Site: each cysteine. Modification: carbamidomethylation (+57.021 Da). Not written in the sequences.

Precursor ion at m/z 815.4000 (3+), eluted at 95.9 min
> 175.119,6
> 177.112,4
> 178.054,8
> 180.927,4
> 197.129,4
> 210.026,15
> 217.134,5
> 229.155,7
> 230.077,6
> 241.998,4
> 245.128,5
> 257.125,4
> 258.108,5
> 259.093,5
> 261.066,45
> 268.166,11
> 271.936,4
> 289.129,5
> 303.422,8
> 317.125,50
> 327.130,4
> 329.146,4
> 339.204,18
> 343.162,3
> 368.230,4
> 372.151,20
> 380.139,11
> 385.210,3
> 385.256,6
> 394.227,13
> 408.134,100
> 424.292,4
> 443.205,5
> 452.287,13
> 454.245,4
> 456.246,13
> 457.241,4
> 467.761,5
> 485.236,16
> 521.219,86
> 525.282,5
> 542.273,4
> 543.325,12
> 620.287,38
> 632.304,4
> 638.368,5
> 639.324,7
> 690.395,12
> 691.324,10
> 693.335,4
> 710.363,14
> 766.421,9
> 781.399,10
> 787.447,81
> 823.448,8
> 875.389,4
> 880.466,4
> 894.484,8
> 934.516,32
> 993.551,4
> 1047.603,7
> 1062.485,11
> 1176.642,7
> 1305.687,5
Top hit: (carb)-VDNLFNETYEEIFPFGTPIR
Estimated confidence: fairly high
Theoretical neutral mass: 2443.1696 Da | Error: +3.5 ppm | Bond coverage: 14 of 19 | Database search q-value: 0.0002 | From protein: Putative Vitamin B12 transporter BtuB (NITINOP_2550, A0A0S4L0I7) | Position in protein: 647-666 | Species: Candidatus Nitrospira | Neutral mass: 2443.178 Da | Order not shown by the fragments: V1-D2, N6-E7, T8-Y9, G16-T17, P18-I19
Interpreted peaks:
175.119: y1
258.108: b2
343.162: internal-DNL
368.230: y3-NH3
372.151: b3
385.256: y3
394.227: y7(2+)
457.241: a4
467.761: y8(2+)
485.236: b4
543.325: y5
632.304: b5
690.395: y6
787.447: y7
875.389: b7
934.516: y8
1047.603: y9
1176.642: y10
1305.687: y11

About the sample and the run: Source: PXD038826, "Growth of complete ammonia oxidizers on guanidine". The sample was sourced from Candidatus Nitrospira inopinata. Protease for the digest: trypsin. Note that the data were acquired on Q Exactive HF with HCD fragmentation.